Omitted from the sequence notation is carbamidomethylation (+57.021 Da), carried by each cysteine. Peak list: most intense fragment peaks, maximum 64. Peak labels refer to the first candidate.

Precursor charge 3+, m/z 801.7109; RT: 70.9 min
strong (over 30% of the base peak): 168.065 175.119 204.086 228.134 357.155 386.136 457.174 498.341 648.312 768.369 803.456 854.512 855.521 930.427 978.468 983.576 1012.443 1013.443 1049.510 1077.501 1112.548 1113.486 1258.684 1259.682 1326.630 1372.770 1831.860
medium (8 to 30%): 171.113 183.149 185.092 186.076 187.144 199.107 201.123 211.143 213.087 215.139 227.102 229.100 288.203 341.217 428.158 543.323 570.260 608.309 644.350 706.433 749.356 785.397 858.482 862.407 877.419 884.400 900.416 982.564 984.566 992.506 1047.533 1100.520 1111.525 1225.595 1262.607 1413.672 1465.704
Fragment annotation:
- 608.309: y5
- 900.416: y7
- 1326.630: y11
- 930.427: b10
- 1077.501: b11
- 1049.510: a11
Rank 1: SGDASRPTSAFPESLYECLSTK, 0.60 or another sequence or form, 0.40
Measured neutral mass: 2402.111 Da

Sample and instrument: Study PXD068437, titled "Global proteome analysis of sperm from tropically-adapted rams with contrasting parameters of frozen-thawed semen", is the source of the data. This sample is of Ovis aries origin. Experimental condition: strain: hair sheep. Digestion was done with trypsin. The peptides were measured on Q Exactive Plus.